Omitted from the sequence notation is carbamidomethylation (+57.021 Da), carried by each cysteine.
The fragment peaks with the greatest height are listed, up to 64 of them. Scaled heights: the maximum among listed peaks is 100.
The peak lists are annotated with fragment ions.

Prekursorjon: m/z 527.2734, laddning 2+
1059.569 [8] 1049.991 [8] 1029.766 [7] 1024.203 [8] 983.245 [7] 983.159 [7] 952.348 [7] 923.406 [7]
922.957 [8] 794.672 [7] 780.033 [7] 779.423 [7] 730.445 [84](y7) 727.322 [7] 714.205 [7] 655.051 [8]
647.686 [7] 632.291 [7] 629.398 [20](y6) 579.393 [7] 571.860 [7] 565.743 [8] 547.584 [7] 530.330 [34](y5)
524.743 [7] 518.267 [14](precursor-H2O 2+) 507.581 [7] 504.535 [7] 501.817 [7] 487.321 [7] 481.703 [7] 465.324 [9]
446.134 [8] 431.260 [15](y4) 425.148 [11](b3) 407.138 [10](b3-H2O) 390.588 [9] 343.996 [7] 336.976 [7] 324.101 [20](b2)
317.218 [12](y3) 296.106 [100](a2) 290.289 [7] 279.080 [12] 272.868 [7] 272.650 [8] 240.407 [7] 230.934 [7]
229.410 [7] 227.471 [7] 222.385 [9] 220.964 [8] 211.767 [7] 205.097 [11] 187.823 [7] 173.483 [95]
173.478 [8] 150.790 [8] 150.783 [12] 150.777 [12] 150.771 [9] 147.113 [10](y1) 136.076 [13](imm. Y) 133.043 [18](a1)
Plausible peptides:
- CYTVVNGLK 99%
Mods: only the fixed ones
Chemical formula: C46H76N12O14S
Monoisotopic mass: 1052.5325 Da
Cleavages seen: 6 of 8
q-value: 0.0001
Stretches of unproven order: C1-Y2, G7-L8

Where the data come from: The sample was taken from Chlamydomonas reinhardtii. Sample details: material: soluble secretome of mating gametes; extract: SDS-PAGE gel slice, tryptic digest. Digestion protease: trypsin. Fragmentation: HCD; instrument: Orbitrap Fusion.